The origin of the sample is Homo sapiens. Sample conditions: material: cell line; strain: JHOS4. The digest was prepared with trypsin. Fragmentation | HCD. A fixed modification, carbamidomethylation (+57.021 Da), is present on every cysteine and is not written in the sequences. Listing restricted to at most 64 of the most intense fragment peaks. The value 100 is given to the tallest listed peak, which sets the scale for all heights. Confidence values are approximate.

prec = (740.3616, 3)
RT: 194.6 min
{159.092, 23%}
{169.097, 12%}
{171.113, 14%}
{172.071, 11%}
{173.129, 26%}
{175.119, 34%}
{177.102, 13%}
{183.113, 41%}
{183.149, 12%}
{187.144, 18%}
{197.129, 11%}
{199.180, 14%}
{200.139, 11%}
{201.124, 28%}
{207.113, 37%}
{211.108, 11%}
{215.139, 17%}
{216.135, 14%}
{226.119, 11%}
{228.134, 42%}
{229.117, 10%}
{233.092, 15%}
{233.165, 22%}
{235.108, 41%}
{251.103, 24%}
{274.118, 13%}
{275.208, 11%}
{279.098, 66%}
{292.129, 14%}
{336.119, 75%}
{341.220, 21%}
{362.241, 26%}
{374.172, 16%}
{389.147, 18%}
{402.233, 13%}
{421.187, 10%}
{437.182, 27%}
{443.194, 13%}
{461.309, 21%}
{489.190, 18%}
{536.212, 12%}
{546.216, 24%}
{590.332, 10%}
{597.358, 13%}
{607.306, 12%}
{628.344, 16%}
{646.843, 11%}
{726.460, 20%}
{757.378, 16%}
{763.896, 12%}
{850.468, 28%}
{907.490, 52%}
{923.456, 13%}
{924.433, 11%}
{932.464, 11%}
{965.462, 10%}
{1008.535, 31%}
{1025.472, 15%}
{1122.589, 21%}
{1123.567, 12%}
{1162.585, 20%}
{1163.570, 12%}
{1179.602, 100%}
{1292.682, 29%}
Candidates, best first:
  [-17.0265]-QVYDGFSFIGNTGPYEVSKK	almost certain, 99%
Mods: cyclisation to pyroglutamate on the N-terminus
Formula: C103H147N23O32
Calculated mass: 2218.0582 Da
Precursor error: +2.1 ppm
Intensity explained: 41%
Bond coverage: 13 of 19
Protein match: Translin-associated protein X (TSNAX, Q99598)
Protein's organism: Homo sapiens
Precursor neutral mass: 2218.063 Da
Matched peaks: 1179.60 (y11); 336.12 (YDG internal); 907.49 (y8); 183.11 (a2); 1008.54 (y9); 1292.68 (y12); 850.47 (y7); 362.24 (y3); 546.22 (b5); 461.31 (y4); 1122.59 (y10); 1162.59 (y11-NH3); 374.17 (b3); 292.13 (GFS internal); 274.12 (GFS-H2O internal); 923.46 (y17^2); 763.90 (y14^2); 275.21 (y2); 211.11 (b2); 646.84 (y12^2)